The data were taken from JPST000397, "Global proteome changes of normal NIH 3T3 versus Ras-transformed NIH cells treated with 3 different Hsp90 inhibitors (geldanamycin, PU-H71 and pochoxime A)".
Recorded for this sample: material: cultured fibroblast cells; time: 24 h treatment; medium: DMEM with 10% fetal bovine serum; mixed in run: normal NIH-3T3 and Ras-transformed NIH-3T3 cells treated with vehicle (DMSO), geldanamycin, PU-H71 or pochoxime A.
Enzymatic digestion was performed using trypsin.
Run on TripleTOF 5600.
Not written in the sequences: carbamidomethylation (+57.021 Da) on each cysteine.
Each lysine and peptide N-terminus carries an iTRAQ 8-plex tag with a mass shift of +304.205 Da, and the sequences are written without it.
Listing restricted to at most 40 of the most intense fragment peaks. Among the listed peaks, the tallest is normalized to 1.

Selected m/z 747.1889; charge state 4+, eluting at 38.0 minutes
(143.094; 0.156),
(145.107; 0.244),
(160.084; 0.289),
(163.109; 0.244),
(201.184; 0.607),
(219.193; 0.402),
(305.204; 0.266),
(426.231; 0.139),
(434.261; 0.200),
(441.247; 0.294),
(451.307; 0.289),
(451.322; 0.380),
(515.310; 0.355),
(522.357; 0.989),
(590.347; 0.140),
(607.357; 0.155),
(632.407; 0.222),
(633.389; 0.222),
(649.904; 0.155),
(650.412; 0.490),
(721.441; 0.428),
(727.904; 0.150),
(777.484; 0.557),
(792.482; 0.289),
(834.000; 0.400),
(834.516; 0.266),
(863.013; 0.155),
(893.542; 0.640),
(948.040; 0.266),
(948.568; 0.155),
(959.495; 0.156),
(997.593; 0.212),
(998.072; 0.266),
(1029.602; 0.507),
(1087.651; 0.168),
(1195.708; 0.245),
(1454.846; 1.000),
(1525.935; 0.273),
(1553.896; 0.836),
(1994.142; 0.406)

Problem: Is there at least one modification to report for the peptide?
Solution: No reportable modification.

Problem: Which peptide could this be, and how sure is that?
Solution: EKYPSLQVIGGNVVTAAQAK - confident, 99%

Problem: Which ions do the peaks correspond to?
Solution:
- b7, 1454.846
- y2, 522.357
- b8, 1553.896
- y6, 893.542
- b3, 1029.602
- y3, 650.412
- y4, 721.441
- b13, 1994.142
- b9^2, 834.000
- y1, 451.322
- b3^2, 515.310
- y5, 792.482
- b12^2, 948.040
- b5-H2O, 1195.708
- y3-NH3, 633.389
- b13^2, 997.593
- b1, 434.261
- b5^2, 607.357
- internal-PSLQ, 426.231

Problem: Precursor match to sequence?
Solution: Calc. m/z 747.1929, error -5.4 ppm.

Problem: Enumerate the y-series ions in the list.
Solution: y1, y2, y3, y4, y5 and y6.

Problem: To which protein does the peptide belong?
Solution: Inosine-5'-monophosphate dehydrogenase 2 (Impdh2, P24547), residues 292 to 311.

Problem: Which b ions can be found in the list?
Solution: b1, b3, b5, b7, b8, b9, b12 and b13.